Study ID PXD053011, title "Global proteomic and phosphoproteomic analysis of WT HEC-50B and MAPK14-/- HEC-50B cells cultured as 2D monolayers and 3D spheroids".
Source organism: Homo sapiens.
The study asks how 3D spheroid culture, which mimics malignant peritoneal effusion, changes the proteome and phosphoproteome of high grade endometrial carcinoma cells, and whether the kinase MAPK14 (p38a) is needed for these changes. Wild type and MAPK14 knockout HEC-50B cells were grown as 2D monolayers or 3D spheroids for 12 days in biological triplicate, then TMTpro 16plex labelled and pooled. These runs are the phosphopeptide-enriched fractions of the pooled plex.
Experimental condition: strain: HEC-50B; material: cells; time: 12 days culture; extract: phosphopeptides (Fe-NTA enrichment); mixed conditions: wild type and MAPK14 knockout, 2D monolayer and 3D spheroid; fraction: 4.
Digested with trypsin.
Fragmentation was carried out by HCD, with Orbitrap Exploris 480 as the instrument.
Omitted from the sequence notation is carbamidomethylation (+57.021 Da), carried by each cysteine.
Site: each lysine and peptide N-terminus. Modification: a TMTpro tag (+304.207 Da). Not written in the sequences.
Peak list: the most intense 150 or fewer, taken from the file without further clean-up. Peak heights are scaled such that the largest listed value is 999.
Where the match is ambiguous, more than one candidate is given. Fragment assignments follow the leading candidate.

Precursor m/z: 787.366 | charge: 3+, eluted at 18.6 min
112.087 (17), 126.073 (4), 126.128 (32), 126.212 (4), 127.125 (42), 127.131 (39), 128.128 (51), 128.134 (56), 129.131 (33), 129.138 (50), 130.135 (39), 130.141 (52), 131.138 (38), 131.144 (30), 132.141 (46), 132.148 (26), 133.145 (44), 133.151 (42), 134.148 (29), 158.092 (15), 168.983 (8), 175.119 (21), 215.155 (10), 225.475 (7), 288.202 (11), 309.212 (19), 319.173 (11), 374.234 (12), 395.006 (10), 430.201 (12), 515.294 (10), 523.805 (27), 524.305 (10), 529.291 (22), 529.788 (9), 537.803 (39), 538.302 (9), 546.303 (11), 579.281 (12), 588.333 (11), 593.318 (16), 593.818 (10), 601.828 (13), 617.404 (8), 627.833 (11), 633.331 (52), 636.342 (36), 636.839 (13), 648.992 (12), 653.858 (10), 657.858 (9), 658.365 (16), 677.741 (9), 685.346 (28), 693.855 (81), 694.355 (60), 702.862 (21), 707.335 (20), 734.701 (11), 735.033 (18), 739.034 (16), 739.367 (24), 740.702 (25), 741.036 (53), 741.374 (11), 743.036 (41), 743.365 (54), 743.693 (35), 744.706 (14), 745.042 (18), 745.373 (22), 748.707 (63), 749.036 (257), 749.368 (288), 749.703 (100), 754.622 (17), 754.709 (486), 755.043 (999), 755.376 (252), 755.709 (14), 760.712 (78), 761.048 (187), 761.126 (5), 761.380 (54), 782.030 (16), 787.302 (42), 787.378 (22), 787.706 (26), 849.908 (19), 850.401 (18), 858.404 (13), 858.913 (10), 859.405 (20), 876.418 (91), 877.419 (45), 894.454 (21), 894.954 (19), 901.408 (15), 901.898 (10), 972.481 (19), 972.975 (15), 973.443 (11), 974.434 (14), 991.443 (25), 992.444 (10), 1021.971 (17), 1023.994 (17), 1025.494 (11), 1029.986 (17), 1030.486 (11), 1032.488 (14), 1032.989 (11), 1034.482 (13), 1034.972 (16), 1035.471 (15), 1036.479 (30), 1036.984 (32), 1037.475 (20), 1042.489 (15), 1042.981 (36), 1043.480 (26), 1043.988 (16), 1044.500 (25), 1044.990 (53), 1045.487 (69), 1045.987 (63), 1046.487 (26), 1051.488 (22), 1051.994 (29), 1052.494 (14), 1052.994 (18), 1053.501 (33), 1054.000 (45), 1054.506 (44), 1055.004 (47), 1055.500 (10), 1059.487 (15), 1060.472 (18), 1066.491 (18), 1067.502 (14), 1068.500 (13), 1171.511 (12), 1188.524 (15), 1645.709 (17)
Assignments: 175.119 = y1, 319.173 = y3, 546.303 = y5, 633.331 = y6, 876.418 = y8, 991.443 = y9, 309.212 = b2^2+, 537.803 = b7^2+, 601.828 = b8^2+, 158.092 = y1-17, 430.201 = y4-17, 858.404 = y8-18, 973.443 = y9-18, 1060.472 = y10-98, 1188.524 = y11-98, 1645.709 = y16-98, 901.408 = y17-98^2+, 529.291 = b7-17^2+, 593.318 = b8-17^2+, 636.342 = b9-98^2+, 693.855 = b10-98^2+, 972.481 = b15-98^2+, 1044.500 = b17-98^2+, 754.709 = p-98^3+, 112.087 = imm R-17, 126.128 = reporter, 127.125 = reporter, 127.131 = reporter, 128.128 = reporter, 128.134 = reporter, 129.131 = reporter, 129.138 = reporter, 130.135 = reporter, 130.141 = reporter, 131.138 = reporter, 131.144 = reporter, 132.141 = reporter, 132.148 = reporter, 133.145 = reporter, 133.151 = reporter, 134.148 = reporter, 529.788 = b7-17^2+ 13C, 538.302 = b7^2+ 13C, 593.818 = b8-17^2+ 13C, 636.839 = b9-98^2+ 13C, 694.355 = b10-98^2+ 13C, 755.043 = p-98^3+ 13C, 755.376 = p-98^3+ 13C2, 755.709 = p-98^3+ 13C3, 877.419 = y8 13C, 972.975 = b15-98^2+ 13C, 992.444 = y9 13C
Candidate: RRPSGSEQS[Phospho]DNESVQSGR
Confidence: 0.99
Formula: C83[13C]7H152N31[15N]2O39P
Calculated mass: 2359.0838 Da
Backbone bonds with an ion: 9 of 17
Stretches of unproven order: R1-R2, P3-E7, N11-E12, V14-Q15, S16-G17